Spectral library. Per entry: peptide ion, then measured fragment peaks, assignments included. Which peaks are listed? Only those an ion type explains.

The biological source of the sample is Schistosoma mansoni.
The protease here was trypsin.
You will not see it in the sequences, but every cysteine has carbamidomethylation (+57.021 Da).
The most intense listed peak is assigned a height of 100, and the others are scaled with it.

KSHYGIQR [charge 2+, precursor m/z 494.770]
> [84.045]=15 (immonium Q-NH3)
> [84.081]=69 (immonium K-NH3)
> [86.097]=4 (immonium L/I)
> [101.071]=6 (immonium Q)
> [101.108]=4 (a1)
> [110.072]=30 (immonium H)
> [112.087]=2 (immonium R-NH3)
> [136.076]=2 (immonium Y)
> [158.092]=2 (y1-NH3)
> [175.119]=12 (y1)
> [198.124]=4 (b2-H2O)
> [207.088]=2 (int(SH-H2O))
> [216.135]=1 (b2)
> [225.098]=13 (int(SH))
> [273.135]=6 (int(HY-CO))
> [286.152]=2 (y2-NH3)
> [301.129]=9 (int(HY))
> [303.175]=1 (y2)
> [335.182]=2 (b3-H2O)
> [353.194]=2 (b3)
> [387.207]=6 (y6++)
> [388.162]=2 (int(SHY))
> [416.262]=2 (y3)
> [456.258]=2 (y4-NH3)
> [473.283]=50 (y4)
> [516.258]=2 (b4)
> [636.347]=100 (y5)
> [773.406]=31 (y6)
> [860.439]=37 (y7)
Conf.: 0.99

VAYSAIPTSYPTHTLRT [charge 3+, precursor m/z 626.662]
> [136.076]=67 (immonium Y)
> [143.118]=14 (a2)
> [159.077]=2 (int(SA))
> [171.113]=22 (b2)
> [181.097]=6 (int(PT-H2O))
> [189.087]=2 (int(TS))
> [197.130]=1 (int(TL-H2O))
> [199.108]=10 (int(PT))
> [207.113]=3 (int(AY-CO))
> [215.140]=1 (int(TL))
> [223.108]=7 (int(YS-CO))
> [233.092]=12 (int(YS-H2O))
> [233.128]=13 (int(YP-CO))
> [235.108]=2 (int(AY))
> [251.102]=5 (int(YS))
> [261.124]=9 (int(YP))
> [268.129]=13 (int(PTS-H2O))
> [272.160]=2 (int(SAI))
> [282.182]=3 (int(AIP))
> [286.140]=4 (int(PTS))
> [304.129]=33 (int(AYS-H2O))
> [322.140]=12 (int(AYS))
> [389.251]=2 (y3)
> [393.179]=4 (int(AYSA))
> [403.198]=5 (b4-H2O)
> [413.232]=3 (y7++)
> [421.208]=11 (b4)
> [490.298]=4 (y4)
> [494.762]=2 (y8++)
> [728.403]=7 (y6)
> [825.460]=90 (y7)
> [988.519]=9 (y8)
> [1075.556]=26 (y9)
> [1176.602]=15 (y10)
> [1256.632]=3 (y11-NH3)
> [1273.653]=100 (y11)
Conf.: 0.95

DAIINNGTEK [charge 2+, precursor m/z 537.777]
> [84.045]=10 (immonium E-H2O)
> [84.081]=89 (immonium K-NH3)
> [86.097]=100 (immonium L/I)
> [87.056]=2 (immonium N)
> [101.108]=3 (immonium K)
> [129.102]=58 (y1-H2O)
> [130.086]=8 (y1-NH3)
> [147.113]=10 (y1)
> [159.076]=13 (a2)
> [187.071]=13 (b2)
> [300.157]=9 (b3)
> [434.226]=3 (y4)
> [548.271]=3 (y5)
> [645.285]=4 (y6-NH3)
> [662.312]=31 (y6)
> [757.391]=2 (y7-H2O)
> [758.371]=3 (y7-NH3)
> [775.395]=54 (y7)
Conf.: 0.99